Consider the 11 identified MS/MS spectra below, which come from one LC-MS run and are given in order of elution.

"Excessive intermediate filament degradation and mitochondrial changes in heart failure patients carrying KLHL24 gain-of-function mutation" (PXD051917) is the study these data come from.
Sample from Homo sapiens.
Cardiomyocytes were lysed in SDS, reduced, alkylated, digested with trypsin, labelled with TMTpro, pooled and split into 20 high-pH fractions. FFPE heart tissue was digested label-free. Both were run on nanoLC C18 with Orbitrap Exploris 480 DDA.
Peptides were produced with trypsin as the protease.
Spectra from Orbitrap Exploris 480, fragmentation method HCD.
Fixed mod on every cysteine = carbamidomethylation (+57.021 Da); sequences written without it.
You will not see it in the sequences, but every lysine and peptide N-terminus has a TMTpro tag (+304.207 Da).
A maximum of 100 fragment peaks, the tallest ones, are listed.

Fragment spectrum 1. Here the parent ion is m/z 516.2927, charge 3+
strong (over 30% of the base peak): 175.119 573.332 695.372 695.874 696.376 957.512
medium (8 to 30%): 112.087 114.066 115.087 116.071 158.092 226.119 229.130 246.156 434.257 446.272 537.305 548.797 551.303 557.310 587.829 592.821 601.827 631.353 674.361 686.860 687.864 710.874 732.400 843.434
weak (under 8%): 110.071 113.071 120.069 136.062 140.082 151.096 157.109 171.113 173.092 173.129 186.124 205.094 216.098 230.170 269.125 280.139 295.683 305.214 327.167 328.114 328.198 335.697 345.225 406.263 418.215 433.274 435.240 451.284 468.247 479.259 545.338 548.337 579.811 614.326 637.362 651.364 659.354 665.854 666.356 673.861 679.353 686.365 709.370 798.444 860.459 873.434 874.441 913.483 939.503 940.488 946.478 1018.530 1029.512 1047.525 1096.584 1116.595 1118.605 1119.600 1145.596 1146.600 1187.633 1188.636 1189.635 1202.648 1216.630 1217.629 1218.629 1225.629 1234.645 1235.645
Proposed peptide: ERPQTNATVAR
How sure: 99%
Alternative assignments: none found
Bond coverage: 9 of 10
Peak annotations:
y1: 175.12
y2: 246.16
y3: 345.23
y4: 446.27
y6: 631.35
y7: 732.40
y8: 860.46
y9: 957.51
y9++: 479.26
y10++: 557.31
b1: 434.26
b2++: 295.68
b7++: 551.30
b8: 1202.65
b8++: 601.83
b9++: 651.36
y1-H2O: 157.11
y1-NH3: 158.09
y2-NH3: 229.13
y3-NH3: 328.20
y6-NH3: 614.33
y8-NH3: 843.43
y9-H2O: 939.50
y9-NH3: 940.49
y10-NH3: 1096.58
y10-NH3++: 548.80
b2-NH3: 573.33
b3-NH3++: 335.70
b4-NH3: 798.44
b8-H2O++: 592.82
a1: 406.26
internal-VA: 171.11
internal-AT: 173.09
internal-TN: 216.10
internal-PQ: 226.12
internal-PQT: 327.17
imm(R-NH3): 112.09
cleaved tag: 305.21

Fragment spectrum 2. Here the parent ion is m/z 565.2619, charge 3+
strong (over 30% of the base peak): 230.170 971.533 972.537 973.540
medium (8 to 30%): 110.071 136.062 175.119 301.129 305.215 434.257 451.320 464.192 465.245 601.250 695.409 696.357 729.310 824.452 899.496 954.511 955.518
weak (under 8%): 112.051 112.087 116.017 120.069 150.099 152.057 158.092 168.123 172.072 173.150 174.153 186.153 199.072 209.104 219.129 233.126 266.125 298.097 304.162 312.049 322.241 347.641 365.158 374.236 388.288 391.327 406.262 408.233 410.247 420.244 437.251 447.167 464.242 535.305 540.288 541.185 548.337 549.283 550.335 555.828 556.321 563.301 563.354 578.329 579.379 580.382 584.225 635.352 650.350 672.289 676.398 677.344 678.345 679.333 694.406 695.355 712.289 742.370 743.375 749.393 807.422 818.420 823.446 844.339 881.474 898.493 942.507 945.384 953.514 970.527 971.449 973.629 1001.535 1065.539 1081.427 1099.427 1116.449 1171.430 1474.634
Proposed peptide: CLGNTDGAHCER
How sure: 99%
Alternative assignments: none found
Bond coverage: 11 of 11
Peak annotations:
y1: 175.12
y2: 304.16
y3: 464.19
y4: 601.25
y4++: 301.13
y5: 672.29
y6: 729.31
y6++: 365.16
y7: 844.34
y8: 945.38
y10: 1116.45
b1: 465.25
b2: 578.33
b3: 635.35
b4: 749.39
y1-NH3: 158.09
y3-NH3: 447.17
y4-NH3: 584.23
y6-NH3: 712.29
y10-NH3: 1099.43
a1: 437.25
a2: 550.34
internal-GAH: 266.13
imm(H): 110.07
imm(R-NH3): 112.09
cleaved tag: 305.22

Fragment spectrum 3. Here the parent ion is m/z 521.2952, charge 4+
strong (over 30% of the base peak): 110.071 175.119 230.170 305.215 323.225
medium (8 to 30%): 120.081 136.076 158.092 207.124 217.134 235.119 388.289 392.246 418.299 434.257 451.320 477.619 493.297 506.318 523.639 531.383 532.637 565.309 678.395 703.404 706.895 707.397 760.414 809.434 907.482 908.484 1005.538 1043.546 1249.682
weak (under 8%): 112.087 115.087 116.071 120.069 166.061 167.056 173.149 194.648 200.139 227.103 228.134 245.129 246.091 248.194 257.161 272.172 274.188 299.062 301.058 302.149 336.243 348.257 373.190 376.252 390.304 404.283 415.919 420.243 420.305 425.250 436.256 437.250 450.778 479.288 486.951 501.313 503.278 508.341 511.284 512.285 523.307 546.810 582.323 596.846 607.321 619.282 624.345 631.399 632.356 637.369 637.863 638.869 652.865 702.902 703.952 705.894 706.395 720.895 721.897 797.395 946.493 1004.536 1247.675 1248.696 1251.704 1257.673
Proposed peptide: MGNKPHMIQVYR
How sure: 95%
Alternative assignments: none found
Bond coverage: 9 of 11
Peak annotations:
y1: 175.12
y3: 437.25
y4: 565.31
y5: 678.40
y6: 809.43
y7: 946.49
y8: 1043.55
b1: 436.26
b3: 607.32
b6++: 637.37
b6+++: 425.25
y1-NH3: 158.09
internal-MIQ: 373.19
imm(H): 110.07
imm(R-NH3): 112.09
imm(Y): 136.08
cleaved tag: 305.22

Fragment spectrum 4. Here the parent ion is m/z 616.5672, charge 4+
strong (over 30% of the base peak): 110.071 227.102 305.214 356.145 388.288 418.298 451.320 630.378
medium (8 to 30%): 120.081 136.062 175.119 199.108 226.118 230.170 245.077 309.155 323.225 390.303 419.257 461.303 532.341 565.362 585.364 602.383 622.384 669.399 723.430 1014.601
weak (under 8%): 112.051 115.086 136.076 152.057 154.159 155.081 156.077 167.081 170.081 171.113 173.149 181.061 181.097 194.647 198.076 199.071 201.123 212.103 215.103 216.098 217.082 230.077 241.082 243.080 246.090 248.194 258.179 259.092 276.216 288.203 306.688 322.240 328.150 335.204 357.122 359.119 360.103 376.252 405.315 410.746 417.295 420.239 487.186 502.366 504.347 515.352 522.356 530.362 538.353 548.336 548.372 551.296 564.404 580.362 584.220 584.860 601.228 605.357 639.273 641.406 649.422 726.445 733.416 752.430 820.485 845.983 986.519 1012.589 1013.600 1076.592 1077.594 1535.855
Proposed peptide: LPPNTNDEVDEDPTGNK
How sure: 99%
Alternative assignments: none found
Bond coverage: 8 of 16
Peak annotations:
y1: 451.32
y2: 565.36
y3: 622.38
y4: 723.43
y5: 820.49
y5++: 410.75
b1: 418.30
b2: 515.35
b4: 726.45
y2-NH3: 548.34
y3-NH3: 605.36
a1: 390.30
internal-PPN: 309.16
internal-NDE: 359.12
internal-DED: 360.10
internal-PPNTND: 639.27
cleaved tag: 305.21

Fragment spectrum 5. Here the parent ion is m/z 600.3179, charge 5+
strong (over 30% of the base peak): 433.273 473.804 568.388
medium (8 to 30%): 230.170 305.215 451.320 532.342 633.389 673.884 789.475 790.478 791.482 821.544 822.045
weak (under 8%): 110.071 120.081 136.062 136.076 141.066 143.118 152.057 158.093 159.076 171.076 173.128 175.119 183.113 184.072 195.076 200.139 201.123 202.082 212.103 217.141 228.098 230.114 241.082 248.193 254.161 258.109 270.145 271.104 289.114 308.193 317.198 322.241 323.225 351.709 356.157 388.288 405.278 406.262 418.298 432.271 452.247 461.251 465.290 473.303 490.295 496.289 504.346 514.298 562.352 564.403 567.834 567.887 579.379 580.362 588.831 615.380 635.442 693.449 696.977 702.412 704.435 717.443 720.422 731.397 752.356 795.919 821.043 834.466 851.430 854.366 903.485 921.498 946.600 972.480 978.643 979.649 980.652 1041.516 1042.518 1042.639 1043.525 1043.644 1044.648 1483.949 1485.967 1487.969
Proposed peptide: QVTSNSLSGTQEDGLDDPRLEK
How sure: 99%
Alternative assignments: none found
Bond coverage: 14 of 21
Peak annotations:
y1: 451.32
y2: 580.36
y3: 693.45
y5: 946.60
y5++: 473.80
y7++: 588.83
y9++: 673.88
y10++: 731.40
y11++: 795.92
b1: 433.27
b2: 532.34
b3: 633.39
b4: 720.42
b5: 834.47
b6: 921.50
y2-H2O: 562.35
y5-NH3++: 465.29
y12-NH3++: 851.43
b3-H2O: 615.38
b4-H2O: 702.41
b6-H2O: 903.49
a1: 405.28
a2: 504.35
internal-GT-H2O: 141.07
internal-GT: 159.08
internal-VT-CO: 173.13
internal-VT-H2O: 183.11
internal-SN-H2O: 184.07
internal-VT: 201.12
internal-SN: 202.08
internal-TQ-H2O: 212.10
internal-TQ: 230.11
internal-PR: 254.16
internal-QE: 258.11
internal-SNS-H2O: 271.10
internal-SNS: 289.11
internal-PRLE: 496.29
cleaved tag: 305.22

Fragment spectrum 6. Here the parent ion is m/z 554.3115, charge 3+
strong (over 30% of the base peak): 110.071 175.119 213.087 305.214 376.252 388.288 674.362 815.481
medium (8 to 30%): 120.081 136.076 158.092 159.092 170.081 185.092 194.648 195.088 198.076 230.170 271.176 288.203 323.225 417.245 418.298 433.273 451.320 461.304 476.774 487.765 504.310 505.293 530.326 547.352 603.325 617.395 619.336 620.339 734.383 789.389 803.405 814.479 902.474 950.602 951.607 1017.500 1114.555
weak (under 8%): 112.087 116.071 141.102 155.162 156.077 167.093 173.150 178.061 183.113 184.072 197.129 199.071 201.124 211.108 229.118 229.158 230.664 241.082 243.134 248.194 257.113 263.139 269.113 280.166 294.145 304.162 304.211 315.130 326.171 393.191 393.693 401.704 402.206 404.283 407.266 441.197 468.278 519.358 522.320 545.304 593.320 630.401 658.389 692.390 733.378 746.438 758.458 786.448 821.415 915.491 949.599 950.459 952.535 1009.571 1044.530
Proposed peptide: QAIEEQLQLER
How sure: 90%
Alternative assignments: none found
Bond coverage: 10 of 10
Peak annotations:
y1: 175.12
y2: 304.16
y3: 417.25
y4: 545.30
y5: 658.39
y6: 786.45
y7: 915.49
y8: 1044.53
b1: 433.27
b2: 504.31
b3: 617.40
b4: 746.44
y1-NH3: 158.09
imm(R-NH3): 112.09
cleaved tag: 305.21

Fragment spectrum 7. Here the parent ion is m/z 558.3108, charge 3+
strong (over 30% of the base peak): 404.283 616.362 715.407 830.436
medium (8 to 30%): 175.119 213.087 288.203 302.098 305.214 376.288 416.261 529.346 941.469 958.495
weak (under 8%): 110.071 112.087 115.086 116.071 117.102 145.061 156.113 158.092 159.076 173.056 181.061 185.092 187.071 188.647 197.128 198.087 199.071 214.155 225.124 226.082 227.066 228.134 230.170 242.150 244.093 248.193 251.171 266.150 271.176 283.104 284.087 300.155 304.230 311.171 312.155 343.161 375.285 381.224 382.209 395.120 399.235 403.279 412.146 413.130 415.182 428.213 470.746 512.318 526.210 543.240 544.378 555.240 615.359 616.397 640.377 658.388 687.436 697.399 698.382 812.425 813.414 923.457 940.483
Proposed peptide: VPDVQDGELQLR
How sure: 99%
Alternative assignments: none found
Bond coverage: 10 of 11
Peak annotations:
y1: 175.12
y2: 288.20
y3: 416.26
y4: 529.35
y5: 658.39
y6: 715.41
y7: 830.44
y8: 958.50
b1: 404.28
b3: 616.36
y1-NH3: 158.09
y2-NH3: 271.18
y3-NH3: 399.24
y4-NH3: 512.32
y5-H2O: 640.38
y6-H2O: 697.40
y6-NH3: 698.38
y7-H2O: 812.43
y7-NH3: 813.41
y8-H2O: 940.48
y8-NH3: 941.47
y8-H2O++: 470.75
a1: 376.29
internal-DG-CO: 145.06
internal-GE-CO: 159.08
internal-DG: 173.06
internal-PD-CO: 185.09
internal-GE: 187.07
internal-PD: 213.09
internal-LQ-CO: 214.16
internal-VQ: 228.13
internal-LQ: 242.15
internal-QD: 244.09
internal-DGE-H2O: 284.09
internal-GEL: 300.16
internal-DGE: 302.10
internal-PDV: 312.16
internal-DVQ: 343.16
internal-DGEL: 415.18
internal-GELQ: 428.21
internal-PDVQD: 555.24
imm(R-NH3): 112.09
cleaved tag: 305.21

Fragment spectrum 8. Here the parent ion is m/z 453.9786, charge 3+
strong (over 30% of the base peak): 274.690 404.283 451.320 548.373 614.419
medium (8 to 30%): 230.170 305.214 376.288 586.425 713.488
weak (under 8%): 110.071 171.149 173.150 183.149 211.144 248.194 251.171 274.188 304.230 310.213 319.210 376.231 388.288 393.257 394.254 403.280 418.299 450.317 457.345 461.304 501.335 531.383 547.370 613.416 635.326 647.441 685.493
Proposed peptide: VPLVVPK
How sure: 98%
Alternative assignments: none found
Bond coverage: 6 of 6
Peak annotations:
y1: 451.32
y2: 548.37
y2++: 274.69
y3: 647.44
b1: 404.28
b2: 501.34
b3: 614.42
b4: 713.49
a1: 376.29
a3: 586.43
a4: 685.49
internal-PL-CO: 183.15
internal-PL: 211.14
internal-PLV: 310.21
cleaved tag: 305.21

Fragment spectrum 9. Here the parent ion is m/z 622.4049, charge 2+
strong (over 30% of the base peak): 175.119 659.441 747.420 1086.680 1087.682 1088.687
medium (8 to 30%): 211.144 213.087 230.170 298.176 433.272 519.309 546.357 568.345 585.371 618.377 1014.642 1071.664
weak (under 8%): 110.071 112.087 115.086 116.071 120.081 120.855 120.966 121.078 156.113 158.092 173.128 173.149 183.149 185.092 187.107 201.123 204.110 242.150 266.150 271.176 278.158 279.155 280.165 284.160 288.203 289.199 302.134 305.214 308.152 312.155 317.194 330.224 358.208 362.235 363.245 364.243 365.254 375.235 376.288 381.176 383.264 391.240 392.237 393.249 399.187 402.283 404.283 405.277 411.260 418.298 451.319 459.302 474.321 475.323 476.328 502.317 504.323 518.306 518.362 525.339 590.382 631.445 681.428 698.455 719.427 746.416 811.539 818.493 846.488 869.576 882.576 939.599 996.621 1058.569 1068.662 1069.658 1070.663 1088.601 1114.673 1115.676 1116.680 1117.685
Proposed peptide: GALLPLSIR
How sure: 99%
Alternative assignments: none found
Bond coverage: 7 of 8
Peak annotations:
y1: 175.12
y2: 288.20
y3: 375.24
y5: 585.37
y6: 698.46
y7: 811.54
y8: 882.58
b1: 362.24
b2: 433.27
b3: 546.36
b4: 659.44
b6: 869.58
y1-NH3: 158.09
y2-NH3: 271.18
y3-NH3: 358.21
y5-NH3: 568.35
y6-NH3: 681.43
a2: 405.28
a3: 518.36
a4: 631.45
internal-PLS-H2O: 280.17
internal-PLS: 298.18
internal-LPLS: 411.26
imm(R-NH3): 112.09
cleaved tag: 305.21

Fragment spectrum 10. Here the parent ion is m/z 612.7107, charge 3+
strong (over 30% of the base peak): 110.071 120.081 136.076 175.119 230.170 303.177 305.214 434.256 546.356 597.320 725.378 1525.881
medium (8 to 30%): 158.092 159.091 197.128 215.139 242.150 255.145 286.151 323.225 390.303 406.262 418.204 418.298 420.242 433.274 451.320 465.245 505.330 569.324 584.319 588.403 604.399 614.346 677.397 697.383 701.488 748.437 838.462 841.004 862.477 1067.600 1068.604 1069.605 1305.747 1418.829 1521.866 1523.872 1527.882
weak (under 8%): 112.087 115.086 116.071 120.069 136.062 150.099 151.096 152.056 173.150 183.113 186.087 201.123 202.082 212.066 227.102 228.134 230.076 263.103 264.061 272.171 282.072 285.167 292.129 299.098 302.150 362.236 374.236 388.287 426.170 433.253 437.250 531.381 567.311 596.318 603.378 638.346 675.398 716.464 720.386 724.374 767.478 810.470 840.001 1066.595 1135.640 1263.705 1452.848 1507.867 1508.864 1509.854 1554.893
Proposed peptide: ILGLLGKDDQR
How sure: 99%
Alternative assignments: none found
Bond coverage: 7 of 10
Peak annotations:
y1: 175.12
y2: 303.18
y3: 418.20
y7: 1135.64
y9: 1305.75
y10: 1418.83
b1: 418.30
b2: 531.38
b3: 588.40
b4: 701.49
b9++: 767.48
y1-NH3: 158.09
y2-H2O: 285.17
y2-NH3: 286.15
a1: 390.30
imm(R-NH3): 112.09
cleaved tag: 305.21

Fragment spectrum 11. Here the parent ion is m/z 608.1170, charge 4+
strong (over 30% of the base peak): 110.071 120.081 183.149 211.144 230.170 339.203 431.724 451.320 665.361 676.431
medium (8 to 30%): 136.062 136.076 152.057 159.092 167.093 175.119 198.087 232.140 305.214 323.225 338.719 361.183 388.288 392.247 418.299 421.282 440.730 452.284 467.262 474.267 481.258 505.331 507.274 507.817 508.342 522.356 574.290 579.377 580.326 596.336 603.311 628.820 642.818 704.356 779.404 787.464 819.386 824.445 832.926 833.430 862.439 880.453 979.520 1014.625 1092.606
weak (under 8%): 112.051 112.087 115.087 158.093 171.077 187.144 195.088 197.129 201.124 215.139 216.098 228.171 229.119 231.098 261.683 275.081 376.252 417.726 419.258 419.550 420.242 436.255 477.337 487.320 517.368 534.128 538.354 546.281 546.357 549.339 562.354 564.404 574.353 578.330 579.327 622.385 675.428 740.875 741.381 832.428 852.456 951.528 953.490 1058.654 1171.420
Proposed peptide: SLCNTVIPIIPLQPQK
How sure: 99%
Alternative assignments: none found
Bond coverage: 11 of 15
Peak annotations:
y1: 451.32
y2: 579.38
y3: 676.43
y3++: 338.72
y6: 1014.63
y6++: 507.82
b1: 392.25
b2: 505.33
b3: 665.36
b4: 779.40
b5: 880.45
b6: 979.52
b7: 1092.61
y2-NH3: 562.35
y4-NH3: 787.46
b2-H2O: 487.32
b5-H2O: 862.44
a2: 477.34
a5: 852.46
a6: 951.53
internal-PLQ: 339.20
internal-PIIP: 421.28
internal-PLQP: 436.26
internal-IPLQ: 452.28
internal-LQPQ: 467.26
cleaved tag: 305.21